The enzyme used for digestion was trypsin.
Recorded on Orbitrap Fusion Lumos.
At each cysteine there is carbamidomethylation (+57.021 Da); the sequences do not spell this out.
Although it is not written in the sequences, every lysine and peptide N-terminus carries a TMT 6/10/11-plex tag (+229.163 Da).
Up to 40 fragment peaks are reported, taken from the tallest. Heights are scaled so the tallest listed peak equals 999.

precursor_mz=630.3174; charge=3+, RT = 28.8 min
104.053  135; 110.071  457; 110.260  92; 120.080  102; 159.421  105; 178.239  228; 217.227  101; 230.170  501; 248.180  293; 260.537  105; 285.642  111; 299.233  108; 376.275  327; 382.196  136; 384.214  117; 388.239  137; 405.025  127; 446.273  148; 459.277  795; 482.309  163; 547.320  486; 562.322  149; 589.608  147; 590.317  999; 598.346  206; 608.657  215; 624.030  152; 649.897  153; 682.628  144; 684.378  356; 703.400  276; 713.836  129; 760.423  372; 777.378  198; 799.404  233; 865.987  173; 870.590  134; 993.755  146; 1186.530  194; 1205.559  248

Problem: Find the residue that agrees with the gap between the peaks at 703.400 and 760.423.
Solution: It works out to 57.023, which fits glycine (G) (residue mass 57.021).

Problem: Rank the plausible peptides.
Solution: SAAMLGNSEDHTALSR, very high

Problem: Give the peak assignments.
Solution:
imm M 104.053
imm H 110.071
tag ion 230.170
b2 388.239
y4 446.273
b3 459.277
y5 547.320
a4 562.322
b4 590.317
y6 684.378
b5 703.400
b6 760.423
y7 799.404
b10 1205.559

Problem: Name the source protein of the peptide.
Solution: Sorting nexin-2 (SNX2, A0ABI7YB64), residues 391 to 406.

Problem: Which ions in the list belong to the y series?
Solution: y4, y5, y6 and y7.

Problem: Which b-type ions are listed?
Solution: b2, b3, b4, b5, b6 and b10.

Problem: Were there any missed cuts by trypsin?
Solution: None.